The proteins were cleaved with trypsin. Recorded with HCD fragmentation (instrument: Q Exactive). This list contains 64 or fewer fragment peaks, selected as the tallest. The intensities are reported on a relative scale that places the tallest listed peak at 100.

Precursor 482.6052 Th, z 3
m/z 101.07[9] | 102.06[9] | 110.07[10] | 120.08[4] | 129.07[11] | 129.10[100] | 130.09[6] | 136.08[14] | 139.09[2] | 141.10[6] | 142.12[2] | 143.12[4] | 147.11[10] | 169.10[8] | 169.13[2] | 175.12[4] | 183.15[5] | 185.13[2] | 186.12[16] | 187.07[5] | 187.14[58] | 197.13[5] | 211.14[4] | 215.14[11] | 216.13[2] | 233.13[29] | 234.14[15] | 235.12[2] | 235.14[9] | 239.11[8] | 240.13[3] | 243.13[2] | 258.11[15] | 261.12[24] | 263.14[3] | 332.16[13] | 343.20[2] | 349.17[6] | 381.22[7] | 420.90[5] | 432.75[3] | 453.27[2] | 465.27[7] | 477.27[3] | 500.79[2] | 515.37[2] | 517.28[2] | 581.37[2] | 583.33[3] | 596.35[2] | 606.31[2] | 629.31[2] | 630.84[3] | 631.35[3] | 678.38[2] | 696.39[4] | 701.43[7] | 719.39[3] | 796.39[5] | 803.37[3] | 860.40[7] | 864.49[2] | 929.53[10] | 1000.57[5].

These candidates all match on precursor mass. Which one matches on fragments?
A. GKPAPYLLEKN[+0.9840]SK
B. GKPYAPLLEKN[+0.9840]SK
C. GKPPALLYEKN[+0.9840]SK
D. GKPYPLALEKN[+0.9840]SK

The answer is B. The counts of b and y ions that match are 8 for A, 13 for B, 7 for C and 10 for D.

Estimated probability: 0.99
Peak identities: y1 (147.11), y2 (234.14), y3 (349.17), y4 (477.27), y5 (606.31), y6 (719.39), y8 (929.53), y8^2 (465.27), y9 (1000.57), y9^2 (500.79), y11^2 (630.84), y11^3 (420.90), b2 (186.12), b5 (517.28), y1-H2O (129.10), y1-NH3 (130.09), y2-H2O (216.13), b2-NH3 (169.10), int. PYA (332.16), int. PLLE (453.27), int. PLLEK (581.37), int. PLLEKN[+0.9840] (696.39), imm(E) (102.06), imm(Y) (136.08), y11^2 13C (631.35)